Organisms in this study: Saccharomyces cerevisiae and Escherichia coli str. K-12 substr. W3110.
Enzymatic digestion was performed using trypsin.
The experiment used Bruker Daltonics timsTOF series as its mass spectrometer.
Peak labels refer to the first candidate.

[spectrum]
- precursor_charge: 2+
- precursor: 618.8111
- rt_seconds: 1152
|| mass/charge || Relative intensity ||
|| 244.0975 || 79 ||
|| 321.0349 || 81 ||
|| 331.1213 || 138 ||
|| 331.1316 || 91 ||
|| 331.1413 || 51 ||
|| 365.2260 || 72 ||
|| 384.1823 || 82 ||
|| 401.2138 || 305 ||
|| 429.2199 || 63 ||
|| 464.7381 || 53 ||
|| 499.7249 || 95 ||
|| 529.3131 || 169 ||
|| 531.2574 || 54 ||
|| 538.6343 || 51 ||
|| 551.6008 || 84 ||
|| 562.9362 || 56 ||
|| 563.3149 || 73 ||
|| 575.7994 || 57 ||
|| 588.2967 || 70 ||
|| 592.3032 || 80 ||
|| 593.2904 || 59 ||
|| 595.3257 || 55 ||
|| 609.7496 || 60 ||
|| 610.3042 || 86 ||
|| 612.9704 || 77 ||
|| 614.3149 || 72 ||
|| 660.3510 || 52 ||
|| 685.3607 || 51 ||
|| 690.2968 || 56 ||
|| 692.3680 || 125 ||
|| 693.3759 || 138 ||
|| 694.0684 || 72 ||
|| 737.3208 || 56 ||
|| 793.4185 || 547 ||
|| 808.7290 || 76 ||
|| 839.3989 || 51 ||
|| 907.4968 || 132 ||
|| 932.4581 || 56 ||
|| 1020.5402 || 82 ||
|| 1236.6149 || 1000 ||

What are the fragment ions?
331.1213 b3
384.1823 y3-NH3
401.2138 y3
529.3131 y4
610.3042 p-NH3++
690.2968 b6-H2O
692.3680 y5
793.4185 y6
1020.5402 y8
1236.6149 p

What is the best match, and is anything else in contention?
{"SENLTYKPER": "99%"}

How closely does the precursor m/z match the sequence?
The mass error is -5.6 ppm, as the calculated m/z is 618.8146.

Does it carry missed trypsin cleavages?
No missed cleavages.